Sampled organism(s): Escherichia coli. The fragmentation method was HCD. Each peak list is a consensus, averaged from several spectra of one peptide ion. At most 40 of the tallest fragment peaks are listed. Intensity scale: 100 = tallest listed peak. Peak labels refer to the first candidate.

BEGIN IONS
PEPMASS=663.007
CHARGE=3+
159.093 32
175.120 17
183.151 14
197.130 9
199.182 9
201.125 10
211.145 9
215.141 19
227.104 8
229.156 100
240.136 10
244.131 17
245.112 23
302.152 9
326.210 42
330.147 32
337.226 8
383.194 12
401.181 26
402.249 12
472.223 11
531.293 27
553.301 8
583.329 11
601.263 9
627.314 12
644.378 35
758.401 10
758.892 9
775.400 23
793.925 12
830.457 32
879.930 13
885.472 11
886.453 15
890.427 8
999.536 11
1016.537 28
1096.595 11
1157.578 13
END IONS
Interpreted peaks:
175.12 → y1 +R
402.25 → y3 +VQ
531.29 → y4 +E
644.38 → y5 +L
830.46 → y6 +W
1016.54 → y7 +W
758.40 → y11++
793.93 → y12++ +A
553.30 → y13+++ +A
330.15 → b3 +Q[Gln->pyro-Glu]AF
401.18 → b4 +A
472.22 → b5 +A
601.26 → b6 +E
1157.58 → b10
302.15 → a3
159.09 → W immonium
758.89 → y11++ M+1
Peptide candidates: {"Q[Gln->pyro-Glu]AFAAELEKWWLEVQR": "99%"}
Mods: cyclisation to pyroglutamate on Q1 | Chemical formula: C94H135N23O25 | Share of listed intensity explained: 44% | Bonds covered: 10 of 15 | Stretches of unproven order: Q1-F3, L7-K9, V14-Q15